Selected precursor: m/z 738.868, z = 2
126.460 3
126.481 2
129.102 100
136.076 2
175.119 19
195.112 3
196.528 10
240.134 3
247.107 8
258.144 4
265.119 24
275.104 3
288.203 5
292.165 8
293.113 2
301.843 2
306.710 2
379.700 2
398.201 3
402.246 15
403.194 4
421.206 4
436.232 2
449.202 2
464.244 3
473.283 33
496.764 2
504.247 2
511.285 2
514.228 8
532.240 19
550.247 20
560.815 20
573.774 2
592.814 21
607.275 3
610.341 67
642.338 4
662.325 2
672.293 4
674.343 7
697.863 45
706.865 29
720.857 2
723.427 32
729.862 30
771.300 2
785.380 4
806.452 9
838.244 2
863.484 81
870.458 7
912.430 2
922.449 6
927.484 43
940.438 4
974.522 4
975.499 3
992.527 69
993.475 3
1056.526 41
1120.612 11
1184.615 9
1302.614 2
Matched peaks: imm Y at 136.076, y1 at 175.119, int KE-18 at 240.134, int KE at 258.144, a2 at 265.119, b2-18 at 275.104, y2 at 288.203, int YK at 292.165, b2 at 293.113, y3 at 402.246, b3-18 at 403.194, b3 at 421.206, int IHAN at 436.232, y8^2+ at 464.244, y4 at 473.283, b4-18 at 532.240, b4 at 550.247, y10-64^2+ at 560.815, y10^2+ at 592.814, b5 at 607.275, y5 at 610.341, y11^2+ at 674.343, p-64^2+ at 706.865, y6 at 723.427, p-18^2+ at 729.862, y8-64 at 863.484, y7 at 870.458, y8 at 927.484, y9-64 at 992.527, y9 at 1056.526, y10 at 1184.615, b11 at 1302.614
Sequence: EYKEGM[Oxidation]IHANIR
Conf.: secure
Modified residues: oxidation on M6; Chemical formula: C63H101N19O20S; Calculated monoisotopic mass: 1475.7191 Da; Intensity explained: 71%; Bond coverage: 11 of 11; Protein's organism: Sordaria macrospora; Neutral mass: 1475.721 Da; Order taken from the database: none

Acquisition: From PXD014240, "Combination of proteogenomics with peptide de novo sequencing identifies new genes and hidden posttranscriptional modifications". The sample was sourced from Sordaria macrospora. Sample details: strain: R19027 (wild type); genotype: wild type; genome: PRJNA391581; material: mycelium; time: 7 days; medium: BMM liquid medium; method: trypsin digestion, pH 8. The digesting enzyme was trypsin.